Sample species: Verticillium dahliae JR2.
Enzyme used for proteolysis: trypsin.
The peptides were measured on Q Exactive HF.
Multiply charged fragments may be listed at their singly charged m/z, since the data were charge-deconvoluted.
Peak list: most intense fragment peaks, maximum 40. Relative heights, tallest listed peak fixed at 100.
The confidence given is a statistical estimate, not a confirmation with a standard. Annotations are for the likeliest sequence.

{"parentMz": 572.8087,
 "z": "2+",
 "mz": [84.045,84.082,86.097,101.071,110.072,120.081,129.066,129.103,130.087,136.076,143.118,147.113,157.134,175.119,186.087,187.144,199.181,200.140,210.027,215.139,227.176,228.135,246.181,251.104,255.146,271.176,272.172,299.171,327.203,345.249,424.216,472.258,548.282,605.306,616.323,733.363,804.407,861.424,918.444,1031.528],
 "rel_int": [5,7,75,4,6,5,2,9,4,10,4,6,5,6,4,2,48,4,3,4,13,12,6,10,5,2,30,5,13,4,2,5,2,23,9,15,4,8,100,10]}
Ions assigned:
- 84.045: Imm-E-H2O
- 86.097: Imm-L/I
- 101.071: Imm-Q
- 120.081: Imm-F
- 129.066: internal-GA
- 175.119: y1
- 186.087: internal-QG
- 199.181: a2
- 227.176: b2
- 228.135: internal-LGG
- 255.146: y2-NH3
- 272.172: y2
- 299.171: internal-LGGA
- 548.282: y4
- 605.306: y5
- 733.363: y6
- 804.407: y7
- 861.424: y8
- 918.444: y9
- 1031.528: y10
Peptide call: ILGGAQGFEPR
Posterior probability: 99%
Other contenders: nothing close
Molecular formula: C51H81N15O15
Error: -0.7 ppm
Bonds covered: 9 of 10
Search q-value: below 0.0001
Precursor neutral mass: 1143.603 Da
Stretches of unproven order: F8-E9